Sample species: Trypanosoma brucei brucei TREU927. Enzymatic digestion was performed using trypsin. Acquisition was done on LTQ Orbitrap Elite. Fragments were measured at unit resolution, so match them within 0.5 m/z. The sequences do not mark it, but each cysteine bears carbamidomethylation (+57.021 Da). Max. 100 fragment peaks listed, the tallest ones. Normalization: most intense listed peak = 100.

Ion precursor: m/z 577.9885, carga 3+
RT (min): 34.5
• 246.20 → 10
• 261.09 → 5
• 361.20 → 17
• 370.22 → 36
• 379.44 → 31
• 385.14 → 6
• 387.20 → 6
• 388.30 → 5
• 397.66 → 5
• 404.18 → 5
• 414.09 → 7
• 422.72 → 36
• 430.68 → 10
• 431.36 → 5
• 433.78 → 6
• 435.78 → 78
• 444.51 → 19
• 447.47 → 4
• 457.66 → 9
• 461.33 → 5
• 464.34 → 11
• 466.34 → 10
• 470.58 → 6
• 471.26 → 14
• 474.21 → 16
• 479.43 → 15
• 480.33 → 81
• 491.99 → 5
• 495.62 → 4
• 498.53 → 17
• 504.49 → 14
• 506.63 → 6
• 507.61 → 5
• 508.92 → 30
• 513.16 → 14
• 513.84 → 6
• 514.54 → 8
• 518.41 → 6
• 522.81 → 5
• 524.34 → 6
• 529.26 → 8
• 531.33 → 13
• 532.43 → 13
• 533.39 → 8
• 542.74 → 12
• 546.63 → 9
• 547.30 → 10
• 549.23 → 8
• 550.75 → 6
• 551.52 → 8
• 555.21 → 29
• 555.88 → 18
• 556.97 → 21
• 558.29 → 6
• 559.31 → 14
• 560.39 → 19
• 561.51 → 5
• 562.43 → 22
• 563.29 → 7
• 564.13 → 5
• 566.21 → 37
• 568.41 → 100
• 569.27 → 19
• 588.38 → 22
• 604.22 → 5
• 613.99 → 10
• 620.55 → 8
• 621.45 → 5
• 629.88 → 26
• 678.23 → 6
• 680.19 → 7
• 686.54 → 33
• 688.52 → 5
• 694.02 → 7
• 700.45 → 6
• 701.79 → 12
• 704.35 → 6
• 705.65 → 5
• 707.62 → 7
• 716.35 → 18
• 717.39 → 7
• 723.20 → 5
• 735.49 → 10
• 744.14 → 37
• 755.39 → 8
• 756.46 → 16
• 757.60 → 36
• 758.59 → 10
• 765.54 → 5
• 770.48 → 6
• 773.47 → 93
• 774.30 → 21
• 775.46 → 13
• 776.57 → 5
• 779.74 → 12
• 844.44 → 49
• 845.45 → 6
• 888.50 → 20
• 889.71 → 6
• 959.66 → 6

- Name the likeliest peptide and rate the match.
  RVLFATSIAGQNLDAR - 0.99

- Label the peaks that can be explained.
  y2 at 246.20, y3 at 361.20, y4 at 474.21, y5 at 588.38, y6 at 716.35, y7 at 773.47, y8 at 844.44, y8²⁺ at 422.72, y9²⁺ at 479.43, y10²⁺ at 522.81, b6 at 688.52, b8 at 888.50, b9 at 959.66, b9²⁺ at 480.33, b10²⁺ at 508.92, b12²⁺ at 629.88, b13²⁺ at 686.54, b14²⁺ at 744.14, y7-H2O at 755.39, b8-H2O²⁺ at 435.78, y6 13C at 717.39, y7 13C at 774.30, y8 13C at 845.45